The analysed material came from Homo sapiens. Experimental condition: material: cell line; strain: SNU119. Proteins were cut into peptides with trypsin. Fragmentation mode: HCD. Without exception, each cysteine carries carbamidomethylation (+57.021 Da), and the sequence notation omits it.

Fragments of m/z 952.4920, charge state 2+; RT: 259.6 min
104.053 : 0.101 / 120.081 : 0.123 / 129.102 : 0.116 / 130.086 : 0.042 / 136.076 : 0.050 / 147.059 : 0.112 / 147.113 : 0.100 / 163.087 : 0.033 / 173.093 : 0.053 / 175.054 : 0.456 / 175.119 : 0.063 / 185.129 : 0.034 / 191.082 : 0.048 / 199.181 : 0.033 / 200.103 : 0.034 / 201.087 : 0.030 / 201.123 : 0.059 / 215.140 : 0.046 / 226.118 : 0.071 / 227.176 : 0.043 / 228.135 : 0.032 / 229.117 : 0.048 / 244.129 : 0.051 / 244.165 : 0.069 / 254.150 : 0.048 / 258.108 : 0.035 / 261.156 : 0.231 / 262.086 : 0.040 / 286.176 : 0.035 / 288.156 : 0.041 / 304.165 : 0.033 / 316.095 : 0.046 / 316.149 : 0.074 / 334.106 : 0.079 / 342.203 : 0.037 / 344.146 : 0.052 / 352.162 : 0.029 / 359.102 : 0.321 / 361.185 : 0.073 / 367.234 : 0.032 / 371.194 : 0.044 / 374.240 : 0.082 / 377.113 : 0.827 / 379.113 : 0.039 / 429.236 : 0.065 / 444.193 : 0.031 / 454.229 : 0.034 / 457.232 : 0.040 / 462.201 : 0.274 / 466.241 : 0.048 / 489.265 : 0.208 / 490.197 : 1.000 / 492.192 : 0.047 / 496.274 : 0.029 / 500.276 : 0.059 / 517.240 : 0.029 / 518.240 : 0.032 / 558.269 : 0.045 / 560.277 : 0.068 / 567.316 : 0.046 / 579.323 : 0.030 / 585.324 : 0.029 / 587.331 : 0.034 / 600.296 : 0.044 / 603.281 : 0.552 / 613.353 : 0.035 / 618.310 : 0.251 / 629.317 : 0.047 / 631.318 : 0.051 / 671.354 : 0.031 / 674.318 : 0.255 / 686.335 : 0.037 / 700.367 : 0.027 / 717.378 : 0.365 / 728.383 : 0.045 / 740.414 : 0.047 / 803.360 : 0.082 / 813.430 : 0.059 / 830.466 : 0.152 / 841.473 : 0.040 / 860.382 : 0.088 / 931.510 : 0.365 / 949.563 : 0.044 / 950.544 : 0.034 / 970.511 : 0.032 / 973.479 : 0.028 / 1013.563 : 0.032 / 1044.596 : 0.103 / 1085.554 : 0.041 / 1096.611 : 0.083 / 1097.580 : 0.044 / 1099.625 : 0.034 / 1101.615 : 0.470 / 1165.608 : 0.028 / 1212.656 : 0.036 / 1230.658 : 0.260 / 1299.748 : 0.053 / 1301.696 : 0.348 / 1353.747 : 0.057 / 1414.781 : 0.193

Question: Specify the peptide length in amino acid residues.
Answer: The peptide has 17 residues.

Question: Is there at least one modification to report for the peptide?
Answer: Yep: carbamylation on the N-terminus.

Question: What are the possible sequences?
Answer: (carb)-MSDILAEGITIVEDINK
Confidence: confident
Other candidates: none

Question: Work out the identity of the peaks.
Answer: 104.053 -> Imm-M | 129.102 -> y1-H2O | 130.086 -> y1-NH3 | 147.059 -> a1 | 147.113 -> y1 | 173.093 -> int. AE-CO | 175.054 -> b1 | 185.129 -> int. LA | 199.181 -> int. IL-CO | 201.087 -> int. AE | 201.123 -> int. DI-CO | 215.140 -> int. IT | 227.176 -> int. IL | 228.135 -> int. IN | 229.117 -> int. DI | 244.129 -> y2-NH3 | 258.108 -> int. AEG | 261.156 -> y2 | 262.086 -> b2 | 316.149 -> int. SDI | 342.203 -> int. DIL | 344.146 -> int. VED | 359.102 -> b3-H2O | 371.194 -> int. LAEG | 374.240 -> y3 | 377.113 -> b3 | 429.236 -> int. SDIL | 457.232 -> int. IVED | 462.201 -> a4 | 489.265 -> y4 | 490.197 -> b4 | 600.296 -> y5-H2O | 603.281 -> b5 | 618.310 -> y5 | 674.318 -> b6 | 717.378 -> y6 | 803.360 -> b7 | 813.430 -> y7-NH3 | 830.466 -> y7 | 860.382 -> b8 | 931.510 -> y8 | 1044.596 -> y9 | 1101.615 -> y10 | 1212.656 -> y11-H2O | 1230.658 -> y11 | 1301.696 -> y12 | 1414.781 -> y13